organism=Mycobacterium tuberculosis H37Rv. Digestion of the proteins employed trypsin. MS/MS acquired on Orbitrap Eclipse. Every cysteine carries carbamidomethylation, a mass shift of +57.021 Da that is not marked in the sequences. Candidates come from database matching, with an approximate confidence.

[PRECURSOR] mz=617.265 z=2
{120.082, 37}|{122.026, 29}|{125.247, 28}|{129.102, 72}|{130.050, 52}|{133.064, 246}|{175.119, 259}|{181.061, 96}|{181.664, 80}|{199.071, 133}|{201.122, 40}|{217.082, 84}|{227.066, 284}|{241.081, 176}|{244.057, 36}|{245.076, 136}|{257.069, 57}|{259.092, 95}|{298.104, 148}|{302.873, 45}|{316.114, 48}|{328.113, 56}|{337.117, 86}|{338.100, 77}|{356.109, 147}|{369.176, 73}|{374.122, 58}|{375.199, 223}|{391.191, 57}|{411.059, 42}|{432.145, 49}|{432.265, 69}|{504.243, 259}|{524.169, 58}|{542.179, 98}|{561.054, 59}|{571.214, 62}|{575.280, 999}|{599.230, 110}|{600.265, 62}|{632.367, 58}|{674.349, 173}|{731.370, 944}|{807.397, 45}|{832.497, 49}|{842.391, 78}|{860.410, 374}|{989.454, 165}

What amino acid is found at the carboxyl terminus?
Arginine, R.

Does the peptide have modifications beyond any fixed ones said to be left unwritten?
Negative.

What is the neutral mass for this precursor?
(m/z − 1.00728) × 2 = 1232.515 Da.

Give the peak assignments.
175.119 y1
375.199 y3
504.243 y4
575.280 y5
674.349 y6
731.370 y7
860.410 y8
989.454 y9
245.076 b2
374.122 b3
227.066 b2-H2O
356.109 b3-H2O
542.179 b5-H2O
217.082 a2
241.081 int. EE-H2O
259.092 int. EE
298.104 int. EEG-H2O
316.114 int. EEG

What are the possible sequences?
EDEEGVAEAER
Confidence: 0.99
Runners-up: none in contention

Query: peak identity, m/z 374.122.
What appears at m/z 374.122 is b3, namely the first 3 residues (EDE), charge 1+.

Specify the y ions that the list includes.
y1, y3, y4, y5, y6, y7, y8 and y9.

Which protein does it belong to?
ESX-1 secretion-associated protein EspE (espE, P9WJD3), residues 373 to 383.

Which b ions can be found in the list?
b2 and b3.